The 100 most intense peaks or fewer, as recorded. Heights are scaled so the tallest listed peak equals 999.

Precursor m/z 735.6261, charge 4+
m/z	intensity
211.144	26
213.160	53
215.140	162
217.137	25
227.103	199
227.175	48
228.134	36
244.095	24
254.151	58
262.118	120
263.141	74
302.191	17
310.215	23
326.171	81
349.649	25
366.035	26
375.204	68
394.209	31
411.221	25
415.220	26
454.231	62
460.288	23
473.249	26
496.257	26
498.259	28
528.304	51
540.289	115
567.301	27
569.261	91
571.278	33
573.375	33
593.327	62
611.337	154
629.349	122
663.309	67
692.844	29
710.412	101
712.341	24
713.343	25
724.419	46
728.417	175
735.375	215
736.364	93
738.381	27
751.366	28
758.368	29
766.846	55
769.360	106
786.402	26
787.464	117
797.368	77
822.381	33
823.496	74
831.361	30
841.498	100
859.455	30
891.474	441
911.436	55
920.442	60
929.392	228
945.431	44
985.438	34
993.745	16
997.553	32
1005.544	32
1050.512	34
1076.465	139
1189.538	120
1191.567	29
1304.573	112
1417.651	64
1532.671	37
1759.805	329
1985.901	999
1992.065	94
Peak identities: y(4) (540.289), y(6) +GD (712.341), y(7) +G (769.360), y(8) +C(+57.02) (929.392), y(9) +F (1076.465), y(10) +L (1189.538), y(11) +D (1304.573), y(12) +L (1417.651), y(13) +D (1532.671), y(13)²⁺ (766.846), y(15) +VQ (1759.805), y(17) +PE (1985.901), b(2) +TL (215.140), b(6) (629.349), b(7) +V (728.417), b(8) +L (841.498), b(4)-H2O (411.221), b(5)-H2O (498.259), b(6)-H2O (611.337), b(7)-H2O (710.412), b(8)-H2O (823.496), int(LP) (211.144), int(LV) (213.160), int(PE) (227.103), int(LL) (227.175), int(VQ) (228.134), int(QD) (244.095), int(PEV) (326.171), int(LVDS) (415.220), int(PEVQ) (454.231)
Putative IDs:
1. TLVDSLVLLPEVQDLDLFC(+57.02)GGDHQQK (0.99)
Theoretical neutral mass: 2938.4746 Da
Share of listed intensity explained: 60%
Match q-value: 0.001
From protein: Laminin subunit beta-1b precursor (lamb1b, F1REL9)
Position in protein: 690-715
Taxon: Danio rerio
Neutral mass: 2938.475 Da
Stretches of unproven order: T1-L2, V3-L6, P10-E11, V12-Q13, G21-D22, H23-K26

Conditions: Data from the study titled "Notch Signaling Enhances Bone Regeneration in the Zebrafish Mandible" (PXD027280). Sample from Danio rerio. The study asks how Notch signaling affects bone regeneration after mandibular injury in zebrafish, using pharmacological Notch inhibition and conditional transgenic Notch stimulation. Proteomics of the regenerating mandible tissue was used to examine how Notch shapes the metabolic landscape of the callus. Experimental condition: material: regenerating mandible tissue. The digestion used trypsin. Spectrometer: Q Exactive HF. The peak lists were processed by MaxQuant, which moves fragments of known charge to their 1+ m/z.